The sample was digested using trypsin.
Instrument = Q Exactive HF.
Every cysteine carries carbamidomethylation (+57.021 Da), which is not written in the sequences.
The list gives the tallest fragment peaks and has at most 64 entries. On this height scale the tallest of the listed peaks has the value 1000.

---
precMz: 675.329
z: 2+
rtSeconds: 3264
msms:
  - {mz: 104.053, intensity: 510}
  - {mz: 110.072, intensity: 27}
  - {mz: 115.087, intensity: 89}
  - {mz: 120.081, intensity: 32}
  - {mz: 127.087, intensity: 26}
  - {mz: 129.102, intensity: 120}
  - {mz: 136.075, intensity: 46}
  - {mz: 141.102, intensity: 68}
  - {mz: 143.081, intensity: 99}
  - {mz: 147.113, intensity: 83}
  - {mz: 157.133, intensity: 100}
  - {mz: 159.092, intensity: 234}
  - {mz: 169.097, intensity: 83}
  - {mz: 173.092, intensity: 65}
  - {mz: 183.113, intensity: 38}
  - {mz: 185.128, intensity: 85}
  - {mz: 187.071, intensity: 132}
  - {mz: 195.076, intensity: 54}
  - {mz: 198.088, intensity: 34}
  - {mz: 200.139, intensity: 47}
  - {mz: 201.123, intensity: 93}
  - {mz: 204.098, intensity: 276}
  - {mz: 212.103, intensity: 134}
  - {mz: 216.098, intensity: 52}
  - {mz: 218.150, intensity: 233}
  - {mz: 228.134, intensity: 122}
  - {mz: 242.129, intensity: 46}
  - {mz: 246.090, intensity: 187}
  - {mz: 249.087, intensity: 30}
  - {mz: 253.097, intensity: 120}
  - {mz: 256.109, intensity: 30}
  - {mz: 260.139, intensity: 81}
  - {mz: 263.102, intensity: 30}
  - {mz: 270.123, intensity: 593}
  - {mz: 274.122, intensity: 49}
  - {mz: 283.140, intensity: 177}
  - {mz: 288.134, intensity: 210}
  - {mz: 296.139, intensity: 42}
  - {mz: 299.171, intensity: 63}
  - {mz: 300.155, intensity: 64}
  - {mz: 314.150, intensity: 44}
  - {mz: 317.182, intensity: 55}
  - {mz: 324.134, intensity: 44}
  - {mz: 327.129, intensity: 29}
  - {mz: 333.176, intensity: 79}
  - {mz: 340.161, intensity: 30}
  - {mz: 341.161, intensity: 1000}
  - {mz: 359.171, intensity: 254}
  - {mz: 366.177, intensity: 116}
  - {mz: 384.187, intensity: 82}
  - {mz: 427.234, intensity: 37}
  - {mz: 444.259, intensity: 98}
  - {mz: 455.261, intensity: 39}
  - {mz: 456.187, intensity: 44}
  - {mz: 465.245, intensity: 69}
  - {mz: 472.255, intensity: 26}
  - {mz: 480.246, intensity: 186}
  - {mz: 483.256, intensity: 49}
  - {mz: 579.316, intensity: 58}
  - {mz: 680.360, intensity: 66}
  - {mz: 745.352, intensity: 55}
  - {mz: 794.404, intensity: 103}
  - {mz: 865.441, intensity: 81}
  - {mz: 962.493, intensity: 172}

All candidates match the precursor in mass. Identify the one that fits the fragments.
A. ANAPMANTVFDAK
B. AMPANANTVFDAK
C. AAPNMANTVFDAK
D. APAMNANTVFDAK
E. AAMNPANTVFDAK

E, i.e. AAMNPANTVFDAK. In terms of matched b and y ions, the counts are 8 for A, 8 for B, 9 for C, 9 for D and 11 for E.

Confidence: 0.99
Assigned peaks:
m/z 104.053: Imm-M
m/z 218.150: y2
m/z 480.246: y4
m/z 283.140: int. NPA
m/z 962.493: y9
m/z 129.102: y1-H2O
m/z 794.404: y7
m/z 143.081: b2
m/z 201.123: y2-NH3
m/z 115.087: a2
m/z 147.113: y1
m/z 384.187: int. PANT
m/z 865.441: y8
m/z 333.176: y3
m/z 680.360: y6
m/z 579.316: y5
m/z 483.256: int. PANTV
m/z 274.122: b3
m/z 200.139: y2-H2O
m/z 120.081: Imm-F
m/z 256.109: b3-H2O